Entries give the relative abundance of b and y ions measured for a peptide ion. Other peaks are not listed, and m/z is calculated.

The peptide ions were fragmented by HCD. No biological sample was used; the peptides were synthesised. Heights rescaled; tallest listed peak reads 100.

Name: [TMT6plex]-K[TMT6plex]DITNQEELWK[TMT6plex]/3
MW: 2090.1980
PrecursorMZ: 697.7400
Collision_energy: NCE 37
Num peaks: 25
294.2177 5 b1++
351.7312 100 b2++
376.2757 66 y1
408.2732 16 b3++
458.7970 18 b4++
515.8185 36 b5++
562.3550 75 y2
579.8478 34 b6++
587.4281 4 b1
644.3691 41 b7++
675.4391 37 y3
695.3824 6 y9++
702.4550 16 b2
708.8904 60 b8++
765.4324 16 b9++
804.4817 24 y4
815.5391 7 b3
933.5243 19 y5
1030.6298 10 b5
1061.5829 5 y6
1175.6259 8 y7
1276.6735 4 y8
1287.7308 4 b7
1389.7576 6 y9
1416.7734 8 b8

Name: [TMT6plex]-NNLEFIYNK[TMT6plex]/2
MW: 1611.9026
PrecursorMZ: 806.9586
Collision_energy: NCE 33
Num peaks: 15
344.2131 38 b1
376.2757 100 y1
458.2561 51 b2
490.3187 56 y2
571.3401 41 b3
653.3820 90 y3
700.3827 75 b4
766.4661 39 y4
847.4511 62 b5
913.5345 74 y5
960.5352 44 b6
1042.5770 30 y6
1123.5985 36 b7
1155.6611 17 y7
1269.7041 37 y8

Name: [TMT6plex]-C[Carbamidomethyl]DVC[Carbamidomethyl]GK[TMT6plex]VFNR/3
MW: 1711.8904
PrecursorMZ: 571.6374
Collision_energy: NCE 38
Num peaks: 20
175.1190 59 y1
289.1619 8 y2
390.2009 16 b1
436.2303 10 y3
446.7820 3 y5++
475.2927 9 y6++
505.2278 88 b2
535.2987 11 y4
555.3080 12 y7++
589.8068 70 b6++
604.2962 22 b3
604.8422 100 y8++
639.3409 46 b7++
662.3557 16 y9++
712.8752 19 b8++
764.3268 7 b4
769.8966 46 b9++
821.3483 3 b5
949.5781 3 y6
1109.6088 3 y7

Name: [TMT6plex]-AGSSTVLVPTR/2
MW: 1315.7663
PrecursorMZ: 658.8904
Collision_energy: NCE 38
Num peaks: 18
175.1190 65 y1
276.1666 4 y2
301.2073 25 b1
358.2288 7 b2
373.2194 51 y3
445.2608 10 b3
472.2878 11 y4
532.2928 11 b4
585.3719 11 y5
633.3405 55 b5
684.4403 9 y6
732.4089 100 b6
785.4880 8 y7
845.4930 92 b7
872.5200 10 y8
944.5614 47 b8
959.5520 8 y9
1016.5735 29 y10

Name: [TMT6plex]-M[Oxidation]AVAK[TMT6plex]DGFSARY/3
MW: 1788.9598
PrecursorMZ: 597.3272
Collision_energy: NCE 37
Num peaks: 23
182.0812 7 y1
322.1635 2 y5++
338.1823 3 y2
377.2056 6 b1
409.2194 5 y3
448.2427 4 b2
488.3067 1 b5++
496.2514 5 y4
545.8202 11 b6++
547.3112 4 b3
574.3309 9 b7++
586.8167 7 y8++
622.3353 17 y9++
643.3198 3 y5
647.8651 6 b8++
671.8694 24 y10++
691.3812 7 b9++
700.3413 100 y6
707.3880 67 y11++
726.8997 5 b10++
815.3682 12 y7
1172.6261 2 y8
1243.6632 3 y9

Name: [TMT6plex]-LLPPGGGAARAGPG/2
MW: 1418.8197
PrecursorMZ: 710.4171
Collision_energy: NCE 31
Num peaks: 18
173.0921 4 y2
230.1135 2 y3
343.2543 52 b1
434.2252 6 y11++
456.3383 100 b2
482.7516 32 y12++
539.2936 1 y13++
553.3911 4 b3
560.3455 5 b10++
595.8640 2 b11++
624.3747 1 b12++
672.9011 1 b13++
713.3689 2 y9
770.3904 4 y10
867.4431 13 y11
892.5453 1 b8
964.4959 92 y12
1077.5800 17 y13

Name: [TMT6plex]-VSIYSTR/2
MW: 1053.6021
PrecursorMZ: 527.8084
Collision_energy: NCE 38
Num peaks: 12
175.1190 100 y1
276.1666 10 y2
329.2386 39 b1
363.1987 7 y3
416.2707 32 b2
526.2620 9 y4
529.3547 60 b3
639.3461 5 y5
692.4180 29 b4
726.3781 31 y6
779.4501 17 b5
880.4977 8 b6